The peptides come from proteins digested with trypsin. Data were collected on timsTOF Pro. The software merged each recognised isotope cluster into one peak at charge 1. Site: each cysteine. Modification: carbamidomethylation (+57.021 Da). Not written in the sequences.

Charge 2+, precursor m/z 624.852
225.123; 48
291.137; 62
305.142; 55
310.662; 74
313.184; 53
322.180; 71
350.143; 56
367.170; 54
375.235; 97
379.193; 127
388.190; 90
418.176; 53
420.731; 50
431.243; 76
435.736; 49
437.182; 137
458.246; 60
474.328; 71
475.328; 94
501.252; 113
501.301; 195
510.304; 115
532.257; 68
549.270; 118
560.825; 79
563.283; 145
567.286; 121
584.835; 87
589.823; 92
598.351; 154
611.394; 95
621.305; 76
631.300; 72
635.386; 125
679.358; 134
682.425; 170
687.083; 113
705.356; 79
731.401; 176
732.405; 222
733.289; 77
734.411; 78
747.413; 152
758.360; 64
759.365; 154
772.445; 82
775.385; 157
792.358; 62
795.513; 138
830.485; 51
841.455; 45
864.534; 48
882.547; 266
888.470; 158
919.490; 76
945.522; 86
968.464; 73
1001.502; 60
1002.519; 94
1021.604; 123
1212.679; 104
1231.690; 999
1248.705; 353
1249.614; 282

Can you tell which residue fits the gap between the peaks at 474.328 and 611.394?
The residue matching the gap of 137.066 is histidine (H), residue mass 137.059.

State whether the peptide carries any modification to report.
Negative.

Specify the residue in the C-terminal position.
Lysine, symbol K.

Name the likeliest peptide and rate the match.
QTHSLAHLLTK (90%)

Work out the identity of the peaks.
310.662: b6-H2O++
350.143: b3-NH3
367.170: b3
379.193: b7-H2O++
388.190: b7++
435.736: b8-H2O++
437.182: b4-NH3
474.328: y4
501.301: y9-H2O++
510.304: y9++
549.270: b5-H2O
560.825: y10++
567.286: b5
611.394: y5
621.305: b6-NH3
682.425: y6
758.360: b7-NH3
775.385: b7
795.513: y7
864.534: y8-H2O
882.547: y8
888.470: b8
1248.705: prec

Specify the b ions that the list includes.
b3, b5, b7 and b8.

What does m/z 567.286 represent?
The signal at m/z 567.286 corresponds to b5, namely the first 5 residues (QTHSL), charge 1+.

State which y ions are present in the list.
y4, y5, y6, y7, y8, y9 and y10.